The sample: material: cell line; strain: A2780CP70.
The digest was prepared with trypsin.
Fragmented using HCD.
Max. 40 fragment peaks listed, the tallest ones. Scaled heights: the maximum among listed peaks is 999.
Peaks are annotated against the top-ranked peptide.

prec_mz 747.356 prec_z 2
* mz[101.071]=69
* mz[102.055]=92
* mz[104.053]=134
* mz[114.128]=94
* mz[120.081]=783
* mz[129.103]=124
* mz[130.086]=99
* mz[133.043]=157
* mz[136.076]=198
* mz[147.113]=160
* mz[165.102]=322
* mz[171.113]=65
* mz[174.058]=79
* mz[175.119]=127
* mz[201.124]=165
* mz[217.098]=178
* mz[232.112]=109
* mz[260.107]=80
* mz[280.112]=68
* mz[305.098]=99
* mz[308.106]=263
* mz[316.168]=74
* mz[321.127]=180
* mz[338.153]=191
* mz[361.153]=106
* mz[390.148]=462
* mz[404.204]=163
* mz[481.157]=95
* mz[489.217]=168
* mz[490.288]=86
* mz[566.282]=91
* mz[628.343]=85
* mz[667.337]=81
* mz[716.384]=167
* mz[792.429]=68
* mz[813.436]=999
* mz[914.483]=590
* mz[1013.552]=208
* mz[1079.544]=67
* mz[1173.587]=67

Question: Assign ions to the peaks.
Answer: 102.055 (E immonium) | 104.053 (M immonium) | 120.081 (F immonium) | 129.103 (y1-H2O) | 130.086 (y1-NH3) | 133.043 (C(cam) immonium) | 147.113 (y1) | 174.058 (b1) | 201.124 (internal VT) | 232.112 (internal C[Carbamidomethyl]V-CO) | 260.107 (internal C[Carbamidomethyl]V) | 280.112 (internal FC[Carbamidomethyl]-CO) | 308.106 (internal FC[Carbamidomethyl]) | 321.127 (b2) | 361.153 (internal C[Carbamidomethyl]VT) | 481.157 (b3) | 490.288 (y4) | 566.282 (internal PPELE) | 716.384 (y6) | 813.436 (y7) | 914.483 (y8) | 1013.552 (y9) | 1173.587 (y10)

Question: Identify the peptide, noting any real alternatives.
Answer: [Acetyl]-MFC[Carbamidomethyl]VTPPELETK, 99%

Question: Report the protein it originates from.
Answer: Phosphoribosyl pyrophosphate synthase-associated protein 2 (PRPSAP2, O60256), residues 1 to 12.

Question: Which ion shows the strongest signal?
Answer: Peak at m/z 813.436, assigned y7: the last 7 residues (PPELETK), charge 1+.

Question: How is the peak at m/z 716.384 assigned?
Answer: At m/z 716.384 the ion is y6, which denotes the last 6 residues (PELETK), charge 1+.

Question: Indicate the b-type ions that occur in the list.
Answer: b1, b2 and b3.